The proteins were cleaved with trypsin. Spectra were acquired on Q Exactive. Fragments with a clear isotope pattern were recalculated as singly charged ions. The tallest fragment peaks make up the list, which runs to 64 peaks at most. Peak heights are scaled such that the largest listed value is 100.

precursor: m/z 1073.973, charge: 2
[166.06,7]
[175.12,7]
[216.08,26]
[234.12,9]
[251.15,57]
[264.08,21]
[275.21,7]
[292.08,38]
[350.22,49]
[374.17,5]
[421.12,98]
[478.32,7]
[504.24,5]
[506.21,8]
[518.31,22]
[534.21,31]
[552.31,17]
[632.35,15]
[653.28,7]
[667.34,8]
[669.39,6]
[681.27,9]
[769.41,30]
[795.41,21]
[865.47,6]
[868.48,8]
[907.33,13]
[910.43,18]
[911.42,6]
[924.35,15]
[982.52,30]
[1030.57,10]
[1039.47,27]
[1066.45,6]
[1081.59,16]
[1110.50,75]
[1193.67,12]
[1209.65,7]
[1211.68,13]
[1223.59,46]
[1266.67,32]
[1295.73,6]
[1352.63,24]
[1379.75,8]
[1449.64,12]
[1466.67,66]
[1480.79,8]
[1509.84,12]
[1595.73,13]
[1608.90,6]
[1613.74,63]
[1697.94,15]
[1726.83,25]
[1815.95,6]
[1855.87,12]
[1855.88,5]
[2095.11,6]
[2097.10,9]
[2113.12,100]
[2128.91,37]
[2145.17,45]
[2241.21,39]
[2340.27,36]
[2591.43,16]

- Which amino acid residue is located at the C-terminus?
  Lysine, i.e. K.

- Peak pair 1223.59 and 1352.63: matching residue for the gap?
  Delta = 129.04; match: glutamate (E) (residue mass 129.04).

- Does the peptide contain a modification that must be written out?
  Yes (carbamidomethylation on C1).

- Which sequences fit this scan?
  C(cam)MELFNEIAEDQDNYKK (0.99)

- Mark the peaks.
  264.08 → a2
275.21 → y2
292.08 → b2
374.17 → int(MEL)
421.12 → b3
504.24 → int(ELFN)
506.21 → a4
534.21 → b4
552.31 → y4
653.28 → a5
667.34 → y5
681.27 → b5
907.33 → b7-NH3
910.43 → y7
924.35 → b7
1039.47 → y8
1110.50 → y9
1223.59 → y10
1352.63 → y11
1449.64 → y12-NH3
1466.67 → y12
1595.73 → y13-H2O
1613.74 → y13
1726.83 → y14
1855.87 → y15

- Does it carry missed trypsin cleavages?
  Uncut after K16; total 1.

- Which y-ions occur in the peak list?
  y2, y4, y5, y7, y8, y9, y10, y11, y12, y13, y14 and y15.

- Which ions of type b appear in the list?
  b2, b3, b4, b5 and b7.